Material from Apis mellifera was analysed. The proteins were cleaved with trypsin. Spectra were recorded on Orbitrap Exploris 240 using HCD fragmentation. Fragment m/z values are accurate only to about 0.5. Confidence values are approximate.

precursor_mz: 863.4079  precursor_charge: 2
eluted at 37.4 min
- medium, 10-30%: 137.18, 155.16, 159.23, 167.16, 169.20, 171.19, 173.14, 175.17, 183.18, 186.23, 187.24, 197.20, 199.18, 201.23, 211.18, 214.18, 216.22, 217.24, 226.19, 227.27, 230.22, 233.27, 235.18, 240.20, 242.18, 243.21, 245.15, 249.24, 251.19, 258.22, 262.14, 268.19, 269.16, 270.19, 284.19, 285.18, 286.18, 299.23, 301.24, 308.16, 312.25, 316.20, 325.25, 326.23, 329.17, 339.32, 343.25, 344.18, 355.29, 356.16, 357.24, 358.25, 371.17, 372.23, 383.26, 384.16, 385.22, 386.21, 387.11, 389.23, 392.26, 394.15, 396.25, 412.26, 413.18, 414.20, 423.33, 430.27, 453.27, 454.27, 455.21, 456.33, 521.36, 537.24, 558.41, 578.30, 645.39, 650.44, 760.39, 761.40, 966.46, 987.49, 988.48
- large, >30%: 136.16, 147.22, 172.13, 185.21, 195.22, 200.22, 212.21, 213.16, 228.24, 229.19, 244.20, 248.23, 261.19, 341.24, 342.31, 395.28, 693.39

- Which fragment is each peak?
  147.22 -> y1, 248.23 -> y2, 395.28 -> y3, 558.41 -> y4, 645.39 -> y5, 760.39 -> y6, 987.49 -> y8, 172.13 -> b2, 286.18 -> b3, 383.26 -> b4, 966.46 -> b9, 155.16 -> b2-NH3, 268.19 -> b3-H2O, 269.16 -> b3-NH3, 258.22 -> a3, 136.16 -> Imm-Y

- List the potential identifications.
    GNNPNELNIDSYFTK - high, 99%

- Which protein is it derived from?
  3-oxoacyl-[acyl-carrier-protein] synthase (413655, A0A7M7R8M7), residues 73 to 87.

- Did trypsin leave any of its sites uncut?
  It has none.

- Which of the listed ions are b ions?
  b2, b3, b4 and b9.

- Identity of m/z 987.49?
  m/z 987.49 is identified as y8, representing the last 8 residues (NIDSYFTK), charge 1+.